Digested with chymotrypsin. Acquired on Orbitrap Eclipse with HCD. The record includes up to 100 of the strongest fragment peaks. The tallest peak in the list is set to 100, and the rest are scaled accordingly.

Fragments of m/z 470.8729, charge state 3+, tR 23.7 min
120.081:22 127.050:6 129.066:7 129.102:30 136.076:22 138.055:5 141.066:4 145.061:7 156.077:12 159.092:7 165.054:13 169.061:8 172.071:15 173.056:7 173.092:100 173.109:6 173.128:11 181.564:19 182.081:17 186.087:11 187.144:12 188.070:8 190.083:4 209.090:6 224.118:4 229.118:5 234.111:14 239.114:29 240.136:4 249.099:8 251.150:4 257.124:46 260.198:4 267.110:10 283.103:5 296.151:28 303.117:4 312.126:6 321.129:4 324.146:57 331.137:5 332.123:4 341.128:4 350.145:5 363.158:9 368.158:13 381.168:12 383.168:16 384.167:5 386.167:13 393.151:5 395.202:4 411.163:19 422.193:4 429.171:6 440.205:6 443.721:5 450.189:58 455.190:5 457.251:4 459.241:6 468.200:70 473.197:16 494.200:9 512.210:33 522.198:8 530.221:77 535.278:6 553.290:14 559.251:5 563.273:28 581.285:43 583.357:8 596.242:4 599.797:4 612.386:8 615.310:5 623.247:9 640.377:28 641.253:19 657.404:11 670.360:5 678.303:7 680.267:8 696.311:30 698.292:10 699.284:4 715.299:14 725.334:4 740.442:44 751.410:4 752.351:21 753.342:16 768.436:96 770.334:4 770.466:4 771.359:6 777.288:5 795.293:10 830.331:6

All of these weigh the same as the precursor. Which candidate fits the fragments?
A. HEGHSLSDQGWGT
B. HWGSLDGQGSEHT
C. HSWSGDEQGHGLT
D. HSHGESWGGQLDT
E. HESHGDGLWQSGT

The answer is B. Matches (b and y ions) = 1 for A, 12 for B, 0 for C, 2 for D and 2 for E.

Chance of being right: 99%
Matched peaks: 530.221 = y5; 468.200 = b4; 450.189 = b4-H2O; 324.146 = b2; 257.124 = y2; 581.285 = b5; 512.210 = y5-H2O; 696.311 = b6; 239.114 = y2-H2O; 296.151 = a2; 563.273 = b5-H2O; 641.253 = y6-NH3; 411.163 = internal-GSEH; 182.081 = b3-H2O 2+; 473.197 = y4; 553.290 = a5; 715.299 = y7; 386.167 = y3; 368.158 = y3-H2O; 381.168 = b3; 186.087 = internal-GQ; 267.110 = internal-EH; 363.158 = b3-H2O; 249.099 = internal-EH-H2O; 159.092 = W immonium; 678.303 = b6-H2O; 173.056 = internal-DG; 129.066 = y2 2+; 145.061 = internal-GS; 440.205 = a4; 127.050 = internal-GS-H2O; 830.331 = y8; 229.118 = internal-LD; 455.190 = y4-H2O; 321.129 = y6-NH3 2+